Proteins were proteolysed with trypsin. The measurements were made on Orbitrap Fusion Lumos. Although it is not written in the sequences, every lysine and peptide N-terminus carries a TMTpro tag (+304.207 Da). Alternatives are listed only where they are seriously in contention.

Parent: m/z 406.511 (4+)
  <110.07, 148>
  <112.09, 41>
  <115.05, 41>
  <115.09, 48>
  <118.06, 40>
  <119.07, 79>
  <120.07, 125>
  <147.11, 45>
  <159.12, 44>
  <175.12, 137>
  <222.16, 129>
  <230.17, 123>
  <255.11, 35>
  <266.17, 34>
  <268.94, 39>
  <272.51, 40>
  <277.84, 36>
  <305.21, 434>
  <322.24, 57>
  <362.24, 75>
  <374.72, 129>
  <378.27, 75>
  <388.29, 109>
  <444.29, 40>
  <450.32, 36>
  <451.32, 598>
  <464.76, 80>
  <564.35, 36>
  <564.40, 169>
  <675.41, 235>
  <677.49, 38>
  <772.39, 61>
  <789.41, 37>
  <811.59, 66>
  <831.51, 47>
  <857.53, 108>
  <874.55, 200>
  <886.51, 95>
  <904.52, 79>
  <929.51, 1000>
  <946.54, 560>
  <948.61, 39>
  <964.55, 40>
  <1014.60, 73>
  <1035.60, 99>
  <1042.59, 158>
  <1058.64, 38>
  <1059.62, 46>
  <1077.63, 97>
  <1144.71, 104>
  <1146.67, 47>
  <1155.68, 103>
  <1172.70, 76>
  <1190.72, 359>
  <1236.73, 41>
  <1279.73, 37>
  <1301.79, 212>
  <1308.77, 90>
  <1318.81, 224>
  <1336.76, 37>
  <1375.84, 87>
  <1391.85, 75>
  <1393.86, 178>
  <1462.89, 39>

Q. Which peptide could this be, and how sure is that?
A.
#1 RVDRDILK (good, 95%)

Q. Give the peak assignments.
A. b5-17 at 929.51, y1 at 451.32, b5 at 946.54, whole tag at 305.21, b3 at 675.41, y2 at 564.40, b6-17 at 1042.59, a7 at 1144.71, b7-17 at 1155.68, b5-18^2 at 464.76, b7 at 1172.70, b4 at 831.51, b6 at 1059.62, Imm-R-17 at 112.09, y5 at 948.61, y3 at 677.49, b4^3 at 277.84

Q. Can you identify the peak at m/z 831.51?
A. m/z: 831.51 | Ion: b4 | Description: the first 4 residues (RVDR), charge 1+